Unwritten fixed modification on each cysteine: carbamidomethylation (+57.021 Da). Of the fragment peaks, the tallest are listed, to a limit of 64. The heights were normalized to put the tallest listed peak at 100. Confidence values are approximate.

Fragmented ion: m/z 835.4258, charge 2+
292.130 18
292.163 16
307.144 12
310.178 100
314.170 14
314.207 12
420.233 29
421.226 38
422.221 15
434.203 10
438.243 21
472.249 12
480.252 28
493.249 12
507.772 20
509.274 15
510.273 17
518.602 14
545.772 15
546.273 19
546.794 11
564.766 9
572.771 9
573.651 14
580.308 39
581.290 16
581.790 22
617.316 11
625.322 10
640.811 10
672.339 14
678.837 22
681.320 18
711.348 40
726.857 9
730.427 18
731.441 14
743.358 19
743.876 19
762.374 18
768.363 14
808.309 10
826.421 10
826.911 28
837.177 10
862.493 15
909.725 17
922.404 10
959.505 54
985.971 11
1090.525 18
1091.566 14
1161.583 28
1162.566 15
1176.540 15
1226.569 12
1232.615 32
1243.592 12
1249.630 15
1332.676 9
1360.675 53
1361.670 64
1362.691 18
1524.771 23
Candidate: ALELFRNDMAAQYK (99%)
PTMs: none | Molecular formula: C74H116N20O22S | Theoretical neutral mass: 1668.8294 Da | Explained intensity: 60% | Protein's organism: Ovis aries | Neutral mass: 1668.837 Da | Residues the ladder does not order: A1-L2, F5-R6, N7-D8
Explained peaks:
mz,ion
292.130,internal QY
310.178,y2
314.170,b3
434.203,internal AAQY
438.243,y3
480.252,b8^2
509.274,y4
545.772,b9^2
546.273,b9^2 13C
572.771,b10-17^2
580.308,y5
581.290,b10^2
581.790,b10^2 13C
678.837,y11^2
711.348,y6
730.427,b6
743.358,y12^2
762.374,b13^2
826.421,prec-18^2
826.911,prec-17^2
922.404,y8-18
959.505,b8
1090.525,b9
1161.583,b10
1226.569,y10-17
1232.615,b11
1243.592,y10
1332.676,a12
1360.675,b12
1361.670,b12 13C

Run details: Taxon: Ovis aries. Protease for the digest: trypsin. Measurements were performed with timsTOF Pro as the instrument.